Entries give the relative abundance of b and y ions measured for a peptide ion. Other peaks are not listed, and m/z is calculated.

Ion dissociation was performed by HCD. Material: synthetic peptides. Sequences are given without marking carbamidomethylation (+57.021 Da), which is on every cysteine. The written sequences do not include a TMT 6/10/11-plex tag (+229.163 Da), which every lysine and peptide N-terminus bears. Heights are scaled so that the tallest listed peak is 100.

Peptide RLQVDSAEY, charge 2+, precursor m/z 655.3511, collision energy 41
182.081 35 y1+
386.271 8 b1+
421.258 100 b5++
464.774 26 b6++
499.355 10 b2+
500.293 9 b7++
564.814 3 b8++
627.414 6 b3+
841.509 38 b5+
928.541 16 b6+
999.578 5 b7+

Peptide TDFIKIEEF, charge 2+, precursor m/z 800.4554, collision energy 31
166.086 2 y1+
331.218 14 b1+
446.245 63 b2+
532.331 43 b5++
588.873 34 b6++
593.313 18 b3+
653.395 100 b7++
706.397 22 b4+
717.916 97 b8++
894.513 27 y5+
1007.597 16 y6+
1063.655 4 b5+
1154.666 50 y7+
1176.739 3 b6+
1269.693 23 y8+

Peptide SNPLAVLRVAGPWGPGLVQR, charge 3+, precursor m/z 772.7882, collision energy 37
175.119 100 y1+
303.178 18 y2+
317.202 45 b1+
402.246 9 y3+
431.245 100 b2+
505.283 18 y9++
540.840 64 b8++
590.374 9 b9++
625.893 27 b10++
641.382 27 b4+
654.404 36 b11++
669.404 36 y6+
696.897 9 y13++
702.930 9 b12++
712.419 82 b5+
726.426 55 y7+
753.439 9 y14++
795.970 45 b13++
802.973 9 y15++
811.488 55 b6+
824.480 73 b14++
838.491 18 y16++
895.033 9 y17++
901.517 64 b16++
912.505 9 y8+
924.572 9 b7+
943.560 91 y18++
958.059 45 b17++
1000.581 36 y19++
1007.594 27 b18++
1009.558 36 y9+
1066.579 45 y10+
1071.623 18 b19++
1137.616 45 y11+
1236.685 27 y12+

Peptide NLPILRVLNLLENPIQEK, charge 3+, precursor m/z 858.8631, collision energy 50
253.163 18 y2++
344.213 100 b1+
376.276 32 y1+
457.297 74 b2+
468.813 6 b6++
505.318 17 y2+
518.347 2 b7++
554.350 13 b3+
574.889 2 b8++
631.911 17 b9++
633.377 15 y3+
667.434 48 b4+
688.453 6 b10++
744.995 4 b11++
746.461 4 y4+
780.518 14 b5+
809.516 5 b12++
843.514 8 y5+
1262.815 5 b9+

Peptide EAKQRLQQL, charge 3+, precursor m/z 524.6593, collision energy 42
132.102 20 y1+
260.160 9 y2+
359.213 48 b1+
388.219 4 y3+
394.258 100 b3++
430.250 20 b2+
458.287 54 b4++
536.337 11 b5++
571.864 11 y7++
592.879 28 b6++
607.383 28 y8++
656.909 11 b7++
657.404 17 y5+
785.463 7 y6+